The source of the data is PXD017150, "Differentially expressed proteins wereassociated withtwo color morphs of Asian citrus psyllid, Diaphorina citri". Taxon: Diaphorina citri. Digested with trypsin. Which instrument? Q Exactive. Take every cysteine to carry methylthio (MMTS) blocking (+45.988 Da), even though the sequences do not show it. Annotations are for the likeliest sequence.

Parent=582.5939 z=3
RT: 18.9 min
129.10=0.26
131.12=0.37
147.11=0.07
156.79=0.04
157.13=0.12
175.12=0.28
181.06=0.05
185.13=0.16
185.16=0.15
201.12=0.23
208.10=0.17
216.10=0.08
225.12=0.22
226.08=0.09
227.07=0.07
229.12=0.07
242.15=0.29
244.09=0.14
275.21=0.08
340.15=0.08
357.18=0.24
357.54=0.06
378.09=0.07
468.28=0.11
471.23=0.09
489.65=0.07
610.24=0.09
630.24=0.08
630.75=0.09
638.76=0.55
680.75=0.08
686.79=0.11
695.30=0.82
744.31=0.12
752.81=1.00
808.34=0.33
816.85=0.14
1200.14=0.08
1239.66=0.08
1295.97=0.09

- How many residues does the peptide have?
  Number of residues: 14.

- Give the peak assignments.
  175.12 y1; 201.12 int. DI-CO; 216.10 int. NT; 225.12 b2-NH3; 229.12 int. DI; 242.15 b2; 244.09 int. QD; 340.15 b3-NH3; 357.18 b3; 468.28 y3; 471.23 y7++; 610.24 y9++; 630.24 y10-NH3++; 638.76 y10++; 686.79 y11-NH3++; 695.30 y11++; 744.31 y12-NH3++; 752.81 y12++; 808.34 y13-NH3++; 816.85 y13++

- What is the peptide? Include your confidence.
  1. LQDIGCENTEEHRR (prob. 0.99)

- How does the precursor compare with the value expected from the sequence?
  The m/z should be 582.5946 in theory, so the error is -1.3 ppm.